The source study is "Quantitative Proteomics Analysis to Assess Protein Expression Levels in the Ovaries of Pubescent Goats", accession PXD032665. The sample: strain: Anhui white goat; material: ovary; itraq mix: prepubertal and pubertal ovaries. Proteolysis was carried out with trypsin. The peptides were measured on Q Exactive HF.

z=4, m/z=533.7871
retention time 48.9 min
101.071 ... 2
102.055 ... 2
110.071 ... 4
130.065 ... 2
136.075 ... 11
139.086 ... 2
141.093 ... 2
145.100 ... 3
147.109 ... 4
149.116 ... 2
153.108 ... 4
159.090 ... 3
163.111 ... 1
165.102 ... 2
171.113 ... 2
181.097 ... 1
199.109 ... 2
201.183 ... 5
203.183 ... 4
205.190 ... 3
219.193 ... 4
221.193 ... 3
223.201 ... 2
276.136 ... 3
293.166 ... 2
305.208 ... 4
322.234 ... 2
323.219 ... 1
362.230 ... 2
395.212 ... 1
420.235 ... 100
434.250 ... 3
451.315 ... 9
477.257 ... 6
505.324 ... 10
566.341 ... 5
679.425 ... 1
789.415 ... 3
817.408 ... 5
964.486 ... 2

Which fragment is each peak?
y1+ +K[iTRAQ8plex] 451.32
y2+ +D 566.34
y3+ +I 679.43
b1+ +[iTRAQ8plex]-G 362.23
b2+ +D 477.26
b5+ +GPW 817.41
a5+ 789.42
Q immonium 101.07
Y immonium 136.08
W immonium 159.09
cleaved tag 305.21

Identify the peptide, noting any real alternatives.
[iTRAQ8plex]-GDGPWFQYPTIDK[iTRAQ8plex]
Confidence in the match: firm
Could also be: none